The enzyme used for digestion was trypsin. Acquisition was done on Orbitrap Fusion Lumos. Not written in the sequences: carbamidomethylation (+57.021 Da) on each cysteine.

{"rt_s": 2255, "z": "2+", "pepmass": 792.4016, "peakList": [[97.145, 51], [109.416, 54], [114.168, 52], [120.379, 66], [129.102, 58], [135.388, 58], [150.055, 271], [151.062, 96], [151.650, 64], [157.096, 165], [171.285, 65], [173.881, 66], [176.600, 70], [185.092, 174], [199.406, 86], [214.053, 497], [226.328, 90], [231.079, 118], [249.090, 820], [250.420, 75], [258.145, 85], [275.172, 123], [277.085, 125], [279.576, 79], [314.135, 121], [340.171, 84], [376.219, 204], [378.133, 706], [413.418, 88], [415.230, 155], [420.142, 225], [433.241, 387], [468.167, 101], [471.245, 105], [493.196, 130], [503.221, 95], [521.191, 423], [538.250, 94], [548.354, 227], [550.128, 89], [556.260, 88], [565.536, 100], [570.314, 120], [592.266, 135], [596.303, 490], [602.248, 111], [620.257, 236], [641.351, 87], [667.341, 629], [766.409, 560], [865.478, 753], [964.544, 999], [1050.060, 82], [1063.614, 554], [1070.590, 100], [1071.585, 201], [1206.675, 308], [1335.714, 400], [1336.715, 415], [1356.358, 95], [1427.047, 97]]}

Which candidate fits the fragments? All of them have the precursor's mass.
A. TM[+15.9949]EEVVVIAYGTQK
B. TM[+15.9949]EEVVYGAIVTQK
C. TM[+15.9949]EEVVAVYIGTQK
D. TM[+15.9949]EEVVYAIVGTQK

A = TM[+15.9949]EEVVVIAYGTQK. b and y ion matches: 9 for A, 6 for B, 7 for C and 7 for D.

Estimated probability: 95%
Peak identities:
* 129.102 = y1-H2O
* 185.092 = b2-CH4SO
* 231.079 = b2-H2O
* 249.090 = b2
* 258.145 = y2-NH3
* 275.172 = y2
* 314.135 = b3-CH4SO
* 376.219 = y3
* 378.133 = b3
* 415.230 = y4-H2O
* 433.241 = y4
* 596.303 = y5
* 667.341 = y6
* 1206.675 = y11
* 1335.714 = y12
* 1336.715 = y12 13C